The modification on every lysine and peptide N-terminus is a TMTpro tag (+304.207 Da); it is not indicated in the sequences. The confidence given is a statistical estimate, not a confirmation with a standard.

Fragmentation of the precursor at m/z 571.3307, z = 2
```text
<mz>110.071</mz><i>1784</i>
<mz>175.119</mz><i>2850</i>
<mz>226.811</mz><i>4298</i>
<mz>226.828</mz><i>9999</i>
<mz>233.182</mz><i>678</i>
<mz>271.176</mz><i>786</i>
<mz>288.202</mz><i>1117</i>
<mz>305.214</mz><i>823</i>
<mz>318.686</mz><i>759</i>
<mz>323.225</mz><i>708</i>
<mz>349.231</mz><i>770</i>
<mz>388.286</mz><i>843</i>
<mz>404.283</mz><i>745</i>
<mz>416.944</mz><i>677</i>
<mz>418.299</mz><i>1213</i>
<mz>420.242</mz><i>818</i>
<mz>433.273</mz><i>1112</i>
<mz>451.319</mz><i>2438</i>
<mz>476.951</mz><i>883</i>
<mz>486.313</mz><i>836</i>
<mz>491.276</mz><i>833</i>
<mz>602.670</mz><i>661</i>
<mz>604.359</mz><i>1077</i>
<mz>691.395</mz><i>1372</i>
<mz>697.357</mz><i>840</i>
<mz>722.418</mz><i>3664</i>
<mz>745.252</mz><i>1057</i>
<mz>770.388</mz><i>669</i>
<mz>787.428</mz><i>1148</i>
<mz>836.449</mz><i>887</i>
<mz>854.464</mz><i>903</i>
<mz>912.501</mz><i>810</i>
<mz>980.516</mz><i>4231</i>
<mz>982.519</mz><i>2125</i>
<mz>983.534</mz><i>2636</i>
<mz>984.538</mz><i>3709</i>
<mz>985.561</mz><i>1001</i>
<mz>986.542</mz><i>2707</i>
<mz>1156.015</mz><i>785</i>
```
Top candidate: DALSYLR - 99%
PTMs: only the fixed ones; Molecular formula: C45[13C]7H85N11[15N]2O15; Mass error: +0.4 ppm; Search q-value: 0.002; Order taken from the database: none
Explained peaks: {"y(1)": 175.119, "y(2)": 288.202, "y(6)": 722.418, "b(1)": 420.242, "b(2)": 491.276, "b(3)": 604.359, "b(4)": 691.395, "b(5)": 854.464, "y(2)-NH3": 271.176, "b(5)-H2O": 836.449, "tag ion": 305.214}

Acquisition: Enzyme used for proteolysis: trypsin. Measured on Orbitrap Fusion Lumos.